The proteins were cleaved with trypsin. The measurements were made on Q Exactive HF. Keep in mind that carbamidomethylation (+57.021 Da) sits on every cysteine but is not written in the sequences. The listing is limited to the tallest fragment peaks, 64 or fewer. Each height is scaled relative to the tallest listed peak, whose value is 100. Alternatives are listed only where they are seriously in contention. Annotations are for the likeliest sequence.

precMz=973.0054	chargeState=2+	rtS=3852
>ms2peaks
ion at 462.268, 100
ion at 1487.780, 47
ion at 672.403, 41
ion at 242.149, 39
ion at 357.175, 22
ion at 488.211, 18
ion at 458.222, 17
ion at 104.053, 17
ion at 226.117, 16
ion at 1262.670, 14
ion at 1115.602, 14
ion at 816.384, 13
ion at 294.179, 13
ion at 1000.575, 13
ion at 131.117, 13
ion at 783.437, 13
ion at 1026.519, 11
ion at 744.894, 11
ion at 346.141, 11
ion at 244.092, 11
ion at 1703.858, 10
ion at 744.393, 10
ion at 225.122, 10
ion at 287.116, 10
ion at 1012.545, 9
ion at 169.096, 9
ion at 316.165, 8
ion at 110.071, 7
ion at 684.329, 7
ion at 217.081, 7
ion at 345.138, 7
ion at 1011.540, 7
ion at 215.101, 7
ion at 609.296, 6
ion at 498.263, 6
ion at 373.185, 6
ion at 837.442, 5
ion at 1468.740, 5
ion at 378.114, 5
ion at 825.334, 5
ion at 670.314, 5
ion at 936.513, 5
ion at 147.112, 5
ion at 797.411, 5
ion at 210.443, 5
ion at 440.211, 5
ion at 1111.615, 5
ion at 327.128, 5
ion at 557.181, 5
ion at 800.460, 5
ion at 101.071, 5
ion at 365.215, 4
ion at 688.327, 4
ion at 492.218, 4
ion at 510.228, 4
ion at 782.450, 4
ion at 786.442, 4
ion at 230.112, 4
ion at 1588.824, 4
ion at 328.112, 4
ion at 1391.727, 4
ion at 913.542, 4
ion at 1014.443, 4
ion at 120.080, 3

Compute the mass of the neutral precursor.
Applying (m/z − 1.00728) × 2 yields 1943.996 Da.

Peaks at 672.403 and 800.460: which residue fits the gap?
The peaks are 128.057 apart, matching glutamine (Q) with residue mass 128.059.

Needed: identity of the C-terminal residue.
Lysine [K].

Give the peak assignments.
462.268 = y4 | 1487.780 = y13 | 672.403 = y6 | 242.149 = b2 | 357.175 = b3 | 488.211 = int(PQFD) | 458.222 = b4 | 226.117 = int(PQ) | 1262.670 = y11 | 1115.602 = y10 | 294.179 = y2 | 1000.575 = y9 | 783.437 = y7-NH3 | 744.894 = y13(2+)+i | 244.092 = int(QD) | 1703.858 = y15 | 744.393 = y13(2+) | 225.122 = b2-NH3 | 169.096 = int(PA) | 316.165 = int(PAF) | 217.081 = int(DT) | 345.138 = int(QDT) | 373.185 = int(PQF) | 147.112 = y1 | 440.211 = b4-H2O | 327.128 = int(QDT-H2O) | 800.460 = y7 | 101.071 = imm(Q) | 365.215 = y3 | 688.327 = int(PQFDSI) | 1588.824 = y14 | 913.542 = y8 | 1014.443 = b9-H2O | 120.080 = imm(F)

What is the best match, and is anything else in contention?
1. IQDTPQFDSIQPIPAFK, 99%

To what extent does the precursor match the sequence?
m/z calculated: 973.0069. Resulting error: -1.6 ppm.